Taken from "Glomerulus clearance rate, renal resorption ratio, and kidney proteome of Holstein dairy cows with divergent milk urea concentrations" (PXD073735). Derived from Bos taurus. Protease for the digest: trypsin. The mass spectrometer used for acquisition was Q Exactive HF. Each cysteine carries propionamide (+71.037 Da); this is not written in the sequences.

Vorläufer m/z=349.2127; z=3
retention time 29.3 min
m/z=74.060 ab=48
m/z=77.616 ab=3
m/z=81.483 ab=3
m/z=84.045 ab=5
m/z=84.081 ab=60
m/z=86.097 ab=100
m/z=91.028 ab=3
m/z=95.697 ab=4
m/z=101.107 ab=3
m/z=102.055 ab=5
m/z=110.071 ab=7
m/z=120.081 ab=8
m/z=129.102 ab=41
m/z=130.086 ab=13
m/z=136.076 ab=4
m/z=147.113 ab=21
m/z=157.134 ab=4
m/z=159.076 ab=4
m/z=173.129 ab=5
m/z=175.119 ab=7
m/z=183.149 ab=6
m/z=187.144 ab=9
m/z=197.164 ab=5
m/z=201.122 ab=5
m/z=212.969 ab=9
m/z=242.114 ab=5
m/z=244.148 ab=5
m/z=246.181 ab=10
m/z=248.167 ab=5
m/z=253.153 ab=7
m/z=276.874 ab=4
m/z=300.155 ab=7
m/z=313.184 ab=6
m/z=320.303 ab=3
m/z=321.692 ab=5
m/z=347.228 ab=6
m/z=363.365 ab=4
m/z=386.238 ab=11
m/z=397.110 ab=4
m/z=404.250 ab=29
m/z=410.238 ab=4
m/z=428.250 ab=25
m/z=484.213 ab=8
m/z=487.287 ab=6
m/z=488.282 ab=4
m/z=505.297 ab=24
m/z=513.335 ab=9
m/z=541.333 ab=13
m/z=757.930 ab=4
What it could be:
  KLGEITGTVK, probability 0.99
Mods: none
Calculated monoisotopic mass: 1044.6179 Da
Matched intensity: 81%
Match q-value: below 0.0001
Measured neutral mass: 1044.616 Da
Residues whose order the peaks leave open: K1-E4
Peak annotations:
  147.113 y1
  74.060 y1++
  246.181 y2
  347.228 y3
  404.250 y4
  505.297 y5
  253.153 y5++
  428.250 b4
  541.333 b5
  321.692 b6++
  129.102 y1-H2O
  130.086 y1-NH3
  386.238 y4-H2O
  487.287 y5-H2O
  244.148 y5-H2O++
  410.238 b4-H2O
  313.184 b6-NH3++
  101.107 a1
  513.335 a5
  159.076 TG internal
  173.129 TV-CO internal
  201.122 TV internal
  300.155 LGE internal
  84.045 immonium E-H2O
  84.081 immonium K-NH3
  86.097 immonium L/I
  102.055 immonium E